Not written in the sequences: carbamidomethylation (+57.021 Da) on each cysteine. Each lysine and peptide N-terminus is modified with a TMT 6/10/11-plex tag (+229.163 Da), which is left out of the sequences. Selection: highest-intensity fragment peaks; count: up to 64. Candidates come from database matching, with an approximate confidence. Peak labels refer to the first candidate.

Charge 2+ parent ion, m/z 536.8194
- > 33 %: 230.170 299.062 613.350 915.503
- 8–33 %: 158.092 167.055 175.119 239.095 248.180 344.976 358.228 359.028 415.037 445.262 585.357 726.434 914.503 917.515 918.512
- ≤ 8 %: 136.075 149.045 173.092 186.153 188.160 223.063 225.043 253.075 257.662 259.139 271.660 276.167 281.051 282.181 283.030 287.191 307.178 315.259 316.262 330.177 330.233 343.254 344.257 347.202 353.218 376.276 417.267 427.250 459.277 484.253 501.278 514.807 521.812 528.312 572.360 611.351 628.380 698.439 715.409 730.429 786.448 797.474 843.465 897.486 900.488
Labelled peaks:
* 613.350 = b5
* 230.170 = whole tag
* 175.119 = y1
* 726.434 = b6
* 445.262 = b3
* 358.228 = b2
* 158.092 = y1-NH3
* 585.357 = a5
* 797.474 = b7
* 698.439 = a6
* 330.233 = a2
* 628.380 = y6
* 259.139 = y2-NH3
* 287.191 = b1
* 417.267 = a3
* 330.177 = y3-NH3
* 282.181 = internal PAL
* 715.409 = y7
* 786.448 = y8
* 427.250 = b3-H2O
* 611.351 = y6-NH3
* 276.167 = y2
* 347.202 = y3
* 353.218 = internal PALA
* 528.312 = parent-NH3++
Possible peptides:
1) GASPALATR (almost certain)
Modifications: only the fixed ones
Molecular formula: C43[13C]4H82N13[15N]O14
Theoretical neutral mass: 1071.6239 Da
Cleavages seen: 7 of 8
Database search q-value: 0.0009
From protein: Maestro heat-like repeat-containing protein family member 1 (MROH1, Q8NDA8)
Protein's organism: Homo sapiens
Observed mass: 1071.624 Da

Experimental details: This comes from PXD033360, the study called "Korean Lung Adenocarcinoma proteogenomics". Derived from Homo sapiens. The sample: material: lung tissue; clinical group: never-smoker lung adenocarcinoma without EGFR or ALK alteration; extract: tryptic peptides, high-pH reversed-phase fraction, global proteome; fraction: 12. The protease here was trypsin. Mass spectrometer Q Exactive, fragmentation HCD.